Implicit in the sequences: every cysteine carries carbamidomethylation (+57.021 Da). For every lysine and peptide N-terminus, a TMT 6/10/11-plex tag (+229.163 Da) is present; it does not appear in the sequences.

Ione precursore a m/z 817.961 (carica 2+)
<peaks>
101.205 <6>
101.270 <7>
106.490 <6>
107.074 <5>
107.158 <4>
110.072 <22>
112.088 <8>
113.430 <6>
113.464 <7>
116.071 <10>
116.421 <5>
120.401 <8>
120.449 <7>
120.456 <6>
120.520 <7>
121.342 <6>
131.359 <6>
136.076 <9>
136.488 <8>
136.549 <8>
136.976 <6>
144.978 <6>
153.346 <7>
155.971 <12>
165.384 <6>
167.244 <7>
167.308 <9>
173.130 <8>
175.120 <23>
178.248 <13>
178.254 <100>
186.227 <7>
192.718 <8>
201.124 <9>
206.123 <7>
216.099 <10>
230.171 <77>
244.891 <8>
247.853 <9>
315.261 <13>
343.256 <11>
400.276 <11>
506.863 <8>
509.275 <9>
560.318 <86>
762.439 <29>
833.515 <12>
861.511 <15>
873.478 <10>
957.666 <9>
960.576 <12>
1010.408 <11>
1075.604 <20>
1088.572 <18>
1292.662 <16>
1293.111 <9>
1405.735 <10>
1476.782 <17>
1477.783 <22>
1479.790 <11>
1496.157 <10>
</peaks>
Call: LGFSQVVDGQSIR
Confidence: 0.99
Modifications: only the fixed ones
Chemical formula: C69[13C]4H120N19[15N]O22
Bonds covered: 8 of 12
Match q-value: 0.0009
Protein match: Methyltransferase FkbM family (Dhaf_4174, B8FTU0)
Position in protein: 118-130
Species: Desulfitobacterium hafniense
Neutral mass: 1633.907 Da
Ions assigned:
* 175.120 = y1
* 560.318 = y5
* 873.478 = y8
* 1088.572 = y10
* 1292.662 = y12
* 343.256 = b1
* 400.276 = b2
* 762.439 = b5
* 861.511 = b6
* 960.576 = b7
* 1075.604 = b8
* 315.261 = a1
* 833.515 = a6
* 112.088 = immonium R-17
* 230.171 = cleaved tag

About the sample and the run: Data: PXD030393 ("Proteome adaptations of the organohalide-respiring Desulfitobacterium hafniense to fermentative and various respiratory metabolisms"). Derived from Desulfitobacterium hafniense DCB-2. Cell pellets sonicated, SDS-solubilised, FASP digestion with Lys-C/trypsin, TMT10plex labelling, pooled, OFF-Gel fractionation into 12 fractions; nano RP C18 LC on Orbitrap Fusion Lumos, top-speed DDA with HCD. Sample conditions: strain: DCB-2; material: cells; extract: OFF-Gel peptide fraction; fraction: 05. Proteins were cut into peptides with trypsin. Data were collected with HCD fragmentation on Orbitrap Fusion Lumos.